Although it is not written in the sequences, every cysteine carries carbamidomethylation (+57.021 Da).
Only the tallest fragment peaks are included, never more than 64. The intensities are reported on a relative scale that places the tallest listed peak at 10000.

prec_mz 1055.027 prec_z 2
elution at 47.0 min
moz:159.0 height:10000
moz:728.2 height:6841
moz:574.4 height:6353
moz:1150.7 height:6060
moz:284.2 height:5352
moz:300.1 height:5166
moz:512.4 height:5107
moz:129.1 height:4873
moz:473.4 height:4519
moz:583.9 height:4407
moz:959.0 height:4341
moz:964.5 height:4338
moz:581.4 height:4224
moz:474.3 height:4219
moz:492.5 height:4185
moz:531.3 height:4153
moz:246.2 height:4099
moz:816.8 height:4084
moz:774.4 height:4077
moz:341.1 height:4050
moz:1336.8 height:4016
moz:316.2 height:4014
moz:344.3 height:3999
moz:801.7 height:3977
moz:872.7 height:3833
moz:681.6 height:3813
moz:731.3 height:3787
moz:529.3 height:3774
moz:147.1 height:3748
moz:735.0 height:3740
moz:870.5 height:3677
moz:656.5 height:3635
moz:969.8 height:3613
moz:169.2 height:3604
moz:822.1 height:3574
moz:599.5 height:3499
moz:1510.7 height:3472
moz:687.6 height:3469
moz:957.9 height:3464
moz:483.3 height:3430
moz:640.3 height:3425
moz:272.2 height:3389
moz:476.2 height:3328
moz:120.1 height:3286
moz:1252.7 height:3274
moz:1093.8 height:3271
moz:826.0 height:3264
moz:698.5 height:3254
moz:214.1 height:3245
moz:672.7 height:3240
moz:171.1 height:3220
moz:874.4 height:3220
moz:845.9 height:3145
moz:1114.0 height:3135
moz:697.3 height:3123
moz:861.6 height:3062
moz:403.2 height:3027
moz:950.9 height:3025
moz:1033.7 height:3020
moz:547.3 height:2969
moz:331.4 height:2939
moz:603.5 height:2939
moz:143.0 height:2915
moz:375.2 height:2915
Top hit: GILWESSGEGEYNITNIVK
ID confidence: firm
PTMs: none | Chemical formula: C94H145N23O32 | Monoisotopic mass: 2108.0426 Da | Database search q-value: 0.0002 | Source protein: Chaperone protein HtpG (htpG, P57555) | Residues the ladder does not order: G1-I2, W4-E5, G8-E9, Y12-N13, N16-I17
What each peak is: 147.1 (y1), 246.2 (y2), 473.4 (y4), 574.4 (y5), 687.6 (y6), 964.5 (y8), 1093.8 (y9), 547.3 (y9²⁺), 1150.7 (y10), 1336.8 (y12), 1510.7 (y14), 171.1 (b2), 284.2 (b3), 599.5 (b5), 129.1 (y1-H2O), 143.0 (a2)

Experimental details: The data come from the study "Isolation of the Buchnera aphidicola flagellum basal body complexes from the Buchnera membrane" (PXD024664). Source species: Buchnera aphidicola str. APS (Acyrthosiphon pisum). The digesting enzyme was trypsin. Which instrument? Orbitrap Fusion. Fragment masses are of low resolution, good to about 0.5 m/z.